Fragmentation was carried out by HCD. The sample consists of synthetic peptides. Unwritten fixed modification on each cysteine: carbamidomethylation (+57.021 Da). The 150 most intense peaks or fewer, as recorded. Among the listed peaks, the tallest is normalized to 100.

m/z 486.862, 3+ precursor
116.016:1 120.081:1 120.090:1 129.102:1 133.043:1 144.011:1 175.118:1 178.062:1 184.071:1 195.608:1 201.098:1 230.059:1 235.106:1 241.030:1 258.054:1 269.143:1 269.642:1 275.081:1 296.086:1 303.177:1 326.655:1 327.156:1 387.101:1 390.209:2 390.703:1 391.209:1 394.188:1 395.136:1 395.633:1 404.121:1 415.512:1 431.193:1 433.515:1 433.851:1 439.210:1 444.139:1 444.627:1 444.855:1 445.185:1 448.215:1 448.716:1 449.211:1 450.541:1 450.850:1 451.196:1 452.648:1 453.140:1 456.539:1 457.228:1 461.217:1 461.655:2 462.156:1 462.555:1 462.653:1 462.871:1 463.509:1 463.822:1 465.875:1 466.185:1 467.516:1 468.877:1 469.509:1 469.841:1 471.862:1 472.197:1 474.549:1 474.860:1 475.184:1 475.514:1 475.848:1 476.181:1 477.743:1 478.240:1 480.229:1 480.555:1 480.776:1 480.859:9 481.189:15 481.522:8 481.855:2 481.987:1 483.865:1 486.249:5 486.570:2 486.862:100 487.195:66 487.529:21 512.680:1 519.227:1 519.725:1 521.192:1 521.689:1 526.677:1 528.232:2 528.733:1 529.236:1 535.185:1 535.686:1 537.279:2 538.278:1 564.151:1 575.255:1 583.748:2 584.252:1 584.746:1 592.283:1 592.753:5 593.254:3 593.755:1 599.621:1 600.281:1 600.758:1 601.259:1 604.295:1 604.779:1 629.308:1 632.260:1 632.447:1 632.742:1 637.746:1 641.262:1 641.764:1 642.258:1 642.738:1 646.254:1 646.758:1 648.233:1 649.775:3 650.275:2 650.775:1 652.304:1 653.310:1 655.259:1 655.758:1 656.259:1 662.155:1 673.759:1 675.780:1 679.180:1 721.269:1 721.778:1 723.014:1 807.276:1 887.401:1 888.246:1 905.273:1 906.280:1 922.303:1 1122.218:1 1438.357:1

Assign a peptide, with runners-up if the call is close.
1. CNECDKDFSQR (0.99)

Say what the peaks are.
175.118 is y1, 303.177 is y2, 390.209 is y3, 195.608 is y3++, 537.279 is y4, 269.143 is y4++, 652.304 is y5, 326.655 is y5++, 390.703 is y6++, 448.215 is y7++, 528.232 is y8++, 592.753 is y9++, 649.775 is y10++, 433.515 is y10+++, 275.081 is b2, 404.121 is b3, 564.151 is b4, 679.180 is b5, 807.276 is b6, 922.303 is b7, 461.655 is b7++, 535.185 is b8++, 642.738 is b10++, 439.210 is y7-H2O++, 519.227 is y8-H2O++, 583.748 is y9-H2O++, 641.262 is y10-NH3++, 258.054 is b2-NH3, 387.101 is b3-NH3, 662.155 is b5-NH3, 395.136 is b6-H2O++, 905.273 is b7-NH3, 452.648 is b7-H2O++, 453.140 is b7-NH3++, 526.677 is b8-NH3++, 133.043 is a1, 480.859 is precursor-H2O+++, 481.189 is precursor-NH3+++, 486.862 is precursor+++, 235.106 is FS internal, 120.081 is imm(F), 269.642 is y4++ M+1, 327.156 is y5++ M+1, 391.209 is y6++ M+1, 433.851 is y10+++ M+1, 448.716 is y7++ M+1, 462.156 is b7++ M+1, 462.653 is b7++ M+2, 481.522 is precursor-NH3+++ M+1, 481.855 is precursor-NH3+++ M+2, 487.195 is precursor+++ M+1, 487.529 is precursor+++ M+2, 519.725 is y8-H2O++ M+1, 528.733 is y8++ M+1, 529.236 is y8++ M+2, 535.686 is b8++ M+1, 538.278 is y4 M+1, 584.252 is y9-H2O++ M+1, 593.254 is y9++ M+1, 593.755 is y9++ M+2, 641.764 is y10-NH3++ M+1, 650.275 is y10++ M+1, 650.775 is y10++ M+2, 653.310 is y5 M+1, 906.280 is b7-NH3 M+1